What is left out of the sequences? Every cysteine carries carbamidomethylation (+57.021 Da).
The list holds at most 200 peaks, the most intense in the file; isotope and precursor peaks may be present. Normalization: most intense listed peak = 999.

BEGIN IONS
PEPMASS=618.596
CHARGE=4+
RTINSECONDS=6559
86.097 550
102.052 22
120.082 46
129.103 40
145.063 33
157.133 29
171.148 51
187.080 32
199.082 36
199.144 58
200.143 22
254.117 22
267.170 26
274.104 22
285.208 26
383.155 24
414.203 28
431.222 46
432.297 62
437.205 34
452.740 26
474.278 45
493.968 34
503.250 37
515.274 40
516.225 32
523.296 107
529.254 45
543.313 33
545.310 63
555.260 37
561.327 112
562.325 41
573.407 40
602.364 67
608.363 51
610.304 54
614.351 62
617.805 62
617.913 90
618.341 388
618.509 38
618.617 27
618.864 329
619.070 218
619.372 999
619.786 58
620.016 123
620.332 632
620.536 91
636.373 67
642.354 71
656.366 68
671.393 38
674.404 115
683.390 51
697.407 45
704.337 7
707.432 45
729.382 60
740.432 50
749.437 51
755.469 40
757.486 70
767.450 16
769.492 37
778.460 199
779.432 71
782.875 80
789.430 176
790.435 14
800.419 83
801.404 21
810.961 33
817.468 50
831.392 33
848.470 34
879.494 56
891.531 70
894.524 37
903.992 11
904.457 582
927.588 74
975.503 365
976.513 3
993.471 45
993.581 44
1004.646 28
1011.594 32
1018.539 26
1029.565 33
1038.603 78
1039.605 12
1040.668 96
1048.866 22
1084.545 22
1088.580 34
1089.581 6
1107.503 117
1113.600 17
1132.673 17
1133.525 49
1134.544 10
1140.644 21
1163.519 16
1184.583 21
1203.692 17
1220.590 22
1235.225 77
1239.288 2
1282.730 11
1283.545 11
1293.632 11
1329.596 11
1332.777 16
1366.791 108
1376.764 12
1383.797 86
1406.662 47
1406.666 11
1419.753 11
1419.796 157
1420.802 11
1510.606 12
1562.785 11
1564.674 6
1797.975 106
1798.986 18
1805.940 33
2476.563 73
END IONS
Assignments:
y5	561.327
y6 +I	674.404
y7 +D	789.430
y8 +D	904.457
y8^2+	452.740
y9 +A	975.503
y10 +L	1088.580
b5	515.274
b6 +V	614.351
b7 +D	729.382
b8 +A	800.419
b13	1282.730
b14 +T	1383.797
b18	1797.975
y1-H2O	129.103
y5-H2O	543.313
b14-H2O^2+	683.390
b15-NH3^2+	740.432
immonium L/I	86.097
y7 isotope	790.435
y9 isotope	976.513
y10 isotope	1089.581
b18 isotope	1798.986
Interpretation: GTVKEVDAKGAIITLADDIEATLK
How sure: 90%
Runners-up: none in contention
PTMs: none | Formula: C108H187N27O38 | Cleavages seen: 11 of 23 | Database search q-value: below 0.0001 | Observed mass: 2470.355 Da

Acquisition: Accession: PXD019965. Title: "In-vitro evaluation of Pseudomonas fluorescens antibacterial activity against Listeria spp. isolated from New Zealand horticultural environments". The sample was obtained from Pseudomonas fluorescens. Recorded for this sample: material: cells; medium: BHI broth; time: 24 h growth; extract: whole-cell lysate, tryptic digest. The proteins underwent trypsin digestion. Instrument of acquisition: TripleTOF 6600.